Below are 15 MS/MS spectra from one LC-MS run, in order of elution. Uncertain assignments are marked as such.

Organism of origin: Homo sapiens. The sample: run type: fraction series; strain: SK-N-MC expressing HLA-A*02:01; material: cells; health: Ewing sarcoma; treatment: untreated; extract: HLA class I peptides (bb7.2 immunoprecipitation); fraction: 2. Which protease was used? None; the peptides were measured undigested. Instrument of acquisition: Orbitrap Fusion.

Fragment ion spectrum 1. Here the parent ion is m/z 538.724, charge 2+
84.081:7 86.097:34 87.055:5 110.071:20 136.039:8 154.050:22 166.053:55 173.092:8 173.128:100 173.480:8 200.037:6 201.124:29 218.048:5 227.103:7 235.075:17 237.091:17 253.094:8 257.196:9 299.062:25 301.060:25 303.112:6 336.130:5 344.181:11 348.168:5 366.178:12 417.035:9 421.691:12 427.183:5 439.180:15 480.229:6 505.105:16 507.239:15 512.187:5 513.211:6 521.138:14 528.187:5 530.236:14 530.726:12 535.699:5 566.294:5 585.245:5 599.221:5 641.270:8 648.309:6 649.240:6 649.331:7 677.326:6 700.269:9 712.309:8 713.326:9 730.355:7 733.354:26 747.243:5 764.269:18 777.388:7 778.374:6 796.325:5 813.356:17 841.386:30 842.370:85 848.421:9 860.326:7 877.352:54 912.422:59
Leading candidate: no confident match

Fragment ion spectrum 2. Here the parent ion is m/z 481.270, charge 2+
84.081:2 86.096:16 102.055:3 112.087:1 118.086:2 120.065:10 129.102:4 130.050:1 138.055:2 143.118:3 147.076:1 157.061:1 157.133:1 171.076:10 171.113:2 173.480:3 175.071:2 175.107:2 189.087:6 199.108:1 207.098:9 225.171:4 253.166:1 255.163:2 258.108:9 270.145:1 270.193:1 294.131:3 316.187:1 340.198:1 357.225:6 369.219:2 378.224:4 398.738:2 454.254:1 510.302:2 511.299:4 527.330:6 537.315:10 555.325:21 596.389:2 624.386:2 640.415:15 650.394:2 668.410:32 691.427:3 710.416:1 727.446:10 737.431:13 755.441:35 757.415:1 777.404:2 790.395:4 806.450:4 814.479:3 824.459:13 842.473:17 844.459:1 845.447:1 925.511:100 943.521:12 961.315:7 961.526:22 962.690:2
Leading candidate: RLSPTLSST
P(correct): 98%
Cleavages seen: 6 of 8 | Source protein: Microcephalin (MCPH1, Q8NEM0) | Position in protein: 331-339 | Order not shown by the fragments: R1-L2, P4-T5
Fragment ions:
  755.441 b7
  668.410 b6
  961.526 p
  555.325 b5
  842.473 b8
  86.096 imm L/I
  640.415 a6
  737.431 b7-H2O
  824.459 b8-H2O
  537.315 b5-H2O
  120.065 y1
  727.446 a7
  207.098 y2
  357.225 b3
  189.087 y2-H2O
  527.330 a5
  378.224 b7^2
  814.479 a8
  294.131 y3
  102.055 y1-H2O
  175.071 internal SS
  369.219 b7-H2O^2
  171.113 internal PT-CO
  650.394 b6-H2O
  340.198 b3-NH3
  270.193 b2
  147.076 internal SS-CO
  253.166 b2-NH3
  157.061 internal SS-H2O
  112.087 imm R-NH3
  199.108 internal PT

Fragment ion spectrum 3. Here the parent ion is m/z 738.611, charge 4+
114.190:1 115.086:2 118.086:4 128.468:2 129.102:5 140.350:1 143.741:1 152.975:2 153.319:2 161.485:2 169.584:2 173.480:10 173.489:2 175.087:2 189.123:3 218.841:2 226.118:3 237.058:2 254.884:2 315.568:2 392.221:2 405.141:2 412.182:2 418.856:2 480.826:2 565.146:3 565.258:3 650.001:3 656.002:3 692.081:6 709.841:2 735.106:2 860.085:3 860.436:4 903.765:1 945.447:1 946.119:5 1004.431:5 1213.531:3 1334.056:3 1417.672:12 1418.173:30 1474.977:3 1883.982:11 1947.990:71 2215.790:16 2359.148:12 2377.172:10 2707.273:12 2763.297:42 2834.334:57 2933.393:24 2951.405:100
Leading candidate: no reliable match

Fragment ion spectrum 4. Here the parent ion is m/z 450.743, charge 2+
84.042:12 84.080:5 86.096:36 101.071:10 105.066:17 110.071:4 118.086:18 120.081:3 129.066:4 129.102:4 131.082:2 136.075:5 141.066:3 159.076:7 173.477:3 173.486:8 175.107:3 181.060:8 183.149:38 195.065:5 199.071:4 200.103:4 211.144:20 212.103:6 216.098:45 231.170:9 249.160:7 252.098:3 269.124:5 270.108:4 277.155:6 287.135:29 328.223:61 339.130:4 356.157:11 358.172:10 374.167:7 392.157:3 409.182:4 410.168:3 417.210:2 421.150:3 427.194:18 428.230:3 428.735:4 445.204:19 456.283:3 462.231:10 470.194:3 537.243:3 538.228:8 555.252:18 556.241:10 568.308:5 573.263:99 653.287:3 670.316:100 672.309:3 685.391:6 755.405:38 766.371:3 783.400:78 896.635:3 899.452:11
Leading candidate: QSQTQPLV
P(correct): 90%
Cleavages seen: 5 of 7 | Source protein: Mediator of RNA polymerase II transcription subunit 15 (MED15, Q96RN5) | Position in protein: 321-328 | Order not shown by the fragments: Q1-S2, Q3-T4
Fragment ions:
  670.316 b6
  573.263 b5
  783.400 b7
  328.223 y3
  216.098 b2
  183.149 internal PL-CO
  755.405 a7
  86.096 imm L/I
  211.144 internal PL
  445.204 b4
  427.194 b4-H2O
  555.252 b5-H2O
  118.086 y1
  358.172 internal QTQ
  556.241 b5-NH3
  101.071 a1
  231.170 y2
  685.391 y6
  199.071 b2-NH3
  653.287 b6-NH3
  456.283 y4
  766.371 b7-NH3
  417.210 a4

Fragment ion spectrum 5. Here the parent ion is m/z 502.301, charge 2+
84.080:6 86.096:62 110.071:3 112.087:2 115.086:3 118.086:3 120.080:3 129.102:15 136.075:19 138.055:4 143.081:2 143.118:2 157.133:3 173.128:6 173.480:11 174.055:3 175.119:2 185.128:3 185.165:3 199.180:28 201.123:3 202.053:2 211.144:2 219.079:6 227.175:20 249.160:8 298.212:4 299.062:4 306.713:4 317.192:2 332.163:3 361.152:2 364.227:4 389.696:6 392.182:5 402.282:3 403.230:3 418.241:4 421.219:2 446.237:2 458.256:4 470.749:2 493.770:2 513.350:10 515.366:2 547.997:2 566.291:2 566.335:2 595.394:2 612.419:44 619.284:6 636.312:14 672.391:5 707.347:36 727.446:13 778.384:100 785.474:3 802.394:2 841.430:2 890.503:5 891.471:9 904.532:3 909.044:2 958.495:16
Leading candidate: LYDPLKRV
P(correct): 98%
Cleavages seen: 6 of 7 | Source protein: Elongator complex protein 2 (ELP2, Q6IA86) | Position in protein: 42-49 | Order not shown by the fragments: K6-R7
Fragment ions:
  86.096 imm L/I
  612.419 y5
  136.075 imm Y
  727.446 y6
  249.160 a2
  84.080 imm K-NH3
  890.503 y7
  392.182 b3
  306.713 y5^2
  364.227 y6^2
  118.086 y1
  402.282 y3
  515.366 y4
  595.394 y5-NH3
  112.087 imm R-NH3

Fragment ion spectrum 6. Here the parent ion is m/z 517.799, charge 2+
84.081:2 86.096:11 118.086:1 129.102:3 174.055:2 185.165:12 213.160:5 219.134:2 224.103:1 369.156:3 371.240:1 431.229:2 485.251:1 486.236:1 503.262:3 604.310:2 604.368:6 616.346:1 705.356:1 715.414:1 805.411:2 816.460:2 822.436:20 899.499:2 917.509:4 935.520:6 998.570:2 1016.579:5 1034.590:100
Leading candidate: SLKACLVTTV
P(correct): 95%
Cleavages seen: 5 of 9 | Source protein: WD repeat-containing protein 11 (WDR11, Q9BZH6) | Position in protein: 1031-1040 | Order not shown by the fragments: S1-C5
Fragment ions:
  1034.590 p
  86.096 imm L/I
  917.509 b9
  503.262 b5
  219.134 y2
  816.460 b8
  84.081 imm K-NH3
  899.499 b9-H2O
  118.086 y1
  616.346 b6
  486.236 b5-NH3
  715.414 b7
  485.251 b5-H2O

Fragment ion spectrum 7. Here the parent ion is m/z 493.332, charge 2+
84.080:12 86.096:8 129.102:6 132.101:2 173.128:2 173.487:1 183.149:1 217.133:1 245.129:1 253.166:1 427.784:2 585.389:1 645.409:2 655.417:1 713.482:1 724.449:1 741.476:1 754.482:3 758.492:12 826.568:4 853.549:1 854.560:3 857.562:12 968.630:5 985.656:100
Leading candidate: KVLRPFLL
P(correct): 98%
Cleavages seen: 5 of 7 | Order not shown by the fragments: R4-F6
Fragment ions:
  985.656 p
  758.492 y6
  857.562 y7
  84.080 imm K-NH3
  86.096 imm L/I
  826.568 a7
  854.560 b7
  132.101 y1
  427.784 b7^2
  645.409 y5
  713.482 a6
  741.476 b6
  724.449 b6-NH3

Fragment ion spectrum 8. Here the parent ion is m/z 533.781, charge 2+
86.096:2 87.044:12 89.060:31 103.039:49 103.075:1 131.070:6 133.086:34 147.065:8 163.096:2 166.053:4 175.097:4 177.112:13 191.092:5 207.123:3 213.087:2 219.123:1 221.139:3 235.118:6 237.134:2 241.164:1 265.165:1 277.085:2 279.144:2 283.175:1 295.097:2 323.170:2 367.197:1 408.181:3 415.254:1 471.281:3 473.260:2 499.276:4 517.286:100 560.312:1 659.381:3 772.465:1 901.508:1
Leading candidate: TVLTFPLEM(+15.99)
P(correct): 60%
Competing matches: other (40%)
Fragment ions:
  166.053 y1
  659.381 b6
  408.181 y3
  86.096 imm L/I
  277.085 y2-H2O
  295.097 y2
  901.508 b8
  772.465 b7
  415.254 b4

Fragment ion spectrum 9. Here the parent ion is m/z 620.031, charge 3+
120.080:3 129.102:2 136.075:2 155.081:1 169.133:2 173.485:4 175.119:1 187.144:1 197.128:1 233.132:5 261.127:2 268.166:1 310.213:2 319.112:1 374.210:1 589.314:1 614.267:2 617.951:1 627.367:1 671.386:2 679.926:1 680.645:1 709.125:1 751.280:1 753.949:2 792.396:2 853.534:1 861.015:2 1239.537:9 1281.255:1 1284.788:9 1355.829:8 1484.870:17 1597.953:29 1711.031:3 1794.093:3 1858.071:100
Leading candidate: none found

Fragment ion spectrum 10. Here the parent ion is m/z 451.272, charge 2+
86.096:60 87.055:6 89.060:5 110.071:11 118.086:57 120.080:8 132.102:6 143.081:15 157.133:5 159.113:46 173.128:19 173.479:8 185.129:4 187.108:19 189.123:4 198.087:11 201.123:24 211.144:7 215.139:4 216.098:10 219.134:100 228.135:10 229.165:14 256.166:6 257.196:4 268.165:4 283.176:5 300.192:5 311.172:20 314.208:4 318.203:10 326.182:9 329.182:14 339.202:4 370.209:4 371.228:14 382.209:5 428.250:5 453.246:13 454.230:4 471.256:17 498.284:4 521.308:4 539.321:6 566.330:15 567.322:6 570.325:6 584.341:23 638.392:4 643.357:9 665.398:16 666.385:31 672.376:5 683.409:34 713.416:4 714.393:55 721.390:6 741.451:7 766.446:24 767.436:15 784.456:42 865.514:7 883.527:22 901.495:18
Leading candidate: AALNTIVTV
P(correct): 98%
Cleavages seen: 7 of 8 | Source protein: Cytoskeleton-associated protein 5 (CKAP5, Q14008) | Position in protein: 1385-1393 | Order not shown by the fragments: none
Fragment ions:
  219.134 y2
  86.096 imm L/I
  118.086 y1
  784.456 b8
  683.409 b7
  666.385 b7-NH3
  766.446 b8-H2O
  201.123 y2-H2O
  584.341 b6
  311.172 internal LNT-H2O
  471.256 b5
  665.398 b7-H2O
  566.330 b6-H2O
  143.081 b2
  767.436 b8-NH3
  329.182 internal LNT
  453.246 b5-H2O
  198.087 internal NT-H2O
  228.135 internal LN
  318.203 y3
  216.098 internal NT
  741.451 y7-H2O
  256.166 b3
  87.055 imm N
  157.133 internal AL-CO
  428.250 internal NTIV
  300.192 y3-H2O
  454.230 b5-NH3
  370.209 b4
  185.129 internal AL
  314.208 internal TIV
  215.139 internal TI

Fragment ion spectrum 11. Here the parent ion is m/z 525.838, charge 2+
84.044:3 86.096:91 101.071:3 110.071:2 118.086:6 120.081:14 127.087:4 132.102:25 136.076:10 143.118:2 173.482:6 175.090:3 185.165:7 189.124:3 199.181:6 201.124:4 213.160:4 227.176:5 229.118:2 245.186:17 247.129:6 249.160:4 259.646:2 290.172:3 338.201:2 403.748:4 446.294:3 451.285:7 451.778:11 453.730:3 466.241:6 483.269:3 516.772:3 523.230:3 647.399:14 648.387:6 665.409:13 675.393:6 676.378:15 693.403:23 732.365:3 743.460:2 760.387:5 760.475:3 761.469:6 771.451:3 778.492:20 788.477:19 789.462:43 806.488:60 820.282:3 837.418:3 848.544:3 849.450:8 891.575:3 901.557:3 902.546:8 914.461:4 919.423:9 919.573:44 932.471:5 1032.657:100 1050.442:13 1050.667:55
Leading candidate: no peptide assigned

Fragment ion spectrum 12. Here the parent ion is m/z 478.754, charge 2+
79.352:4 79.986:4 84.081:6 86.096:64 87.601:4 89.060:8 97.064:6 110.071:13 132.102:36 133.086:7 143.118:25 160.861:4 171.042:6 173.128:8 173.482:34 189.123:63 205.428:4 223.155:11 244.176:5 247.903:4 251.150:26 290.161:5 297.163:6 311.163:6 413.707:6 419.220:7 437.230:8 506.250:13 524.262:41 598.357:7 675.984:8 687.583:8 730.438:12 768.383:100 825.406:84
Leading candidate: HLWSPFGL
P(correct): 95%
Cleavages seen: 6 of 7 | Source protein: Mannosyl-oligosaccharide glucosidase (MOGS, Q13724) | Position in protein: 721-728 | Order not shown by the fragments: H1-L2
Fragment ions:
  768.383 b6
  825.406 b7
  86.096 imm L/I
  189.123 y2
  524.262 b4
  132.102 y1
  251.150 b2
  110.071 imm H
  506.250 b4-H2O
  223.155 a2
  437.230 b3
  419.220 b3-H2O
  311.163 b5^2

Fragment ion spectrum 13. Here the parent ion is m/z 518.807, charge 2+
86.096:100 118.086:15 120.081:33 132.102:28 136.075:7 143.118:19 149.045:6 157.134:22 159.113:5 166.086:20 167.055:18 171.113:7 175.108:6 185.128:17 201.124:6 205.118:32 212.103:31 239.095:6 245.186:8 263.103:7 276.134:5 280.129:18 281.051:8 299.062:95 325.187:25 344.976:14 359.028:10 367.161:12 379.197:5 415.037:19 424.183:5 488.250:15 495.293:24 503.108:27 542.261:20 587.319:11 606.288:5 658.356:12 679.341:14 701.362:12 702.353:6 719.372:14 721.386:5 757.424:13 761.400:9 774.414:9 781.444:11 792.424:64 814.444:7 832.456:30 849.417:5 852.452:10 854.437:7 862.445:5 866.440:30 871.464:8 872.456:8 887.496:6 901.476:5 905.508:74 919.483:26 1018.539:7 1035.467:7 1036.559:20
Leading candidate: ALAGPGPDLLL
P(correct): 90%
Cleavages seen: 5 of 10 | Source protein: Proline-rich transmembrane protein 4 (PRRT4, C9JH25) | Position in protein: 679-689 | Order not shown by the fragments: A1-L2, G4-D8
Fragment ions:
  86.096 imm L/I
  905.508 b10
  792.424 b9
  212.103 internal GPG
  132.102 y1
  157.134 a2
  185.128 b2
  679.341 b8
  367.161 internal PGPD
  781.444 y8
  774.414 b9-H2O
  245.186 y2
  887.496 b10-H2O
Further peaks fit a co-eluting peptide: GLPNIYVNF (2+), giving y1 166.086, b2 171.113, y2 280.129, y3 379.197, b5 495.293, y4 542.261, b6 658.356, b7 757.424, y7 866.440, b8 871.464

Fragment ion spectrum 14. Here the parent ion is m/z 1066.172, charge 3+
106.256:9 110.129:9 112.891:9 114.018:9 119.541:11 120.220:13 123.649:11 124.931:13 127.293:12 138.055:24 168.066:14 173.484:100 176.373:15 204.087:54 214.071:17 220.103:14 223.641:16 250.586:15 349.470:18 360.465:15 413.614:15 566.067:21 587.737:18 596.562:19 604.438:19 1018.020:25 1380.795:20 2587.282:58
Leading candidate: unassigned

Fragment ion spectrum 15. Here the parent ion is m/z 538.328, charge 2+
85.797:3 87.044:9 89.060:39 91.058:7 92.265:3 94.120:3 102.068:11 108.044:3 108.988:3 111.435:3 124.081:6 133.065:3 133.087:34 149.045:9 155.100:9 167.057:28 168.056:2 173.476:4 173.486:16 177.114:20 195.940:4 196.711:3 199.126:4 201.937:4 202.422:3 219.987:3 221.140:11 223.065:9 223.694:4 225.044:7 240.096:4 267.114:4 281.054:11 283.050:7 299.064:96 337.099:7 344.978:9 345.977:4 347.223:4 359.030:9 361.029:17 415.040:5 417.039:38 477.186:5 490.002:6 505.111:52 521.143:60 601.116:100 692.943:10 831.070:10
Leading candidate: no reliable match